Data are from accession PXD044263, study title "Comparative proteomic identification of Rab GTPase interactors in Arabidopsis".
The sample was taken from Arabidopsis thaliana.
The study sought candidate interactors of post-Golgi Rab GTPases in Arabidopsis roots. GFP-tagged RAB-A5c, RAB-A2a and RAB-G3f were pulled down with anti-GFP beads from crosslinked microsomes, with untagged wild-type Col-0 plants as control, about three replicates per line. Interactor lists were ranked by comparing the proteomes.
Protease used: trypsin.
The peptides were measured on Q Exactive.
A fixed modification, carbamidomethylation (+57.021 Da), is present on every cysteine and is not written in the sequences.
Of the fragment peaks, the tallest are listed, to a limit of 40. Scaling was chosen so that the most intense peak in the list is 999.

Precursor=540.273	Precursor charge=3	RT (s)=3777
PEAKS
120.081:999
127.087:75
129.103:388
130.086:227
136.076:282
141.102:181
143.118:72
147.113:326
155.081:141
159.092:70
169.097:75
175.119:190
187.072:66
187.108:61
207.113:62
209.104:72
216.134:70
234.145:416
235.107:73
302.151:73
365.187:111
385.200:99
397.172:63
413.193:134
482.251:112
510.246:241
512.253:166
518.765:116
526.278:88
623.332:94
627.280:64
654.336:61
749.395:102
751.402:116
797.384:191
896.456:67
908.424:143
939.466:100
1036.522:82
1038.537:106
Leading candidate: APGFAHLQGLDFMSK (prob. 99%)
Mods: none; Chemical formula: C74H111N19O20S; Monoisotopic mass: 1617.7973 Da; Bond coverage: 8 of 14; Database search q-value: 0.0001; Observed mass: 1617.797 Da
Peak annotations: 147.113: y1; 234.145: y2; 365.187: y3; 512.253: y4; 627.280: y5; 797.384: y7; 1038.537: y9; 169.097: b2; 129.103: y1-H2O; 130.086: y1-NH3; 216.134: y2-H2O; 908.424: y8-NH3; 141.102: a2; 127.087: int(PG-CO); 155.081: int(PG); 209.104: int(AH); 302.151: int(PGF); 413.193: int(GFAH); 510.246: int(PGFAH); 623.332: int(PGFAHL); 120.081: Imm-F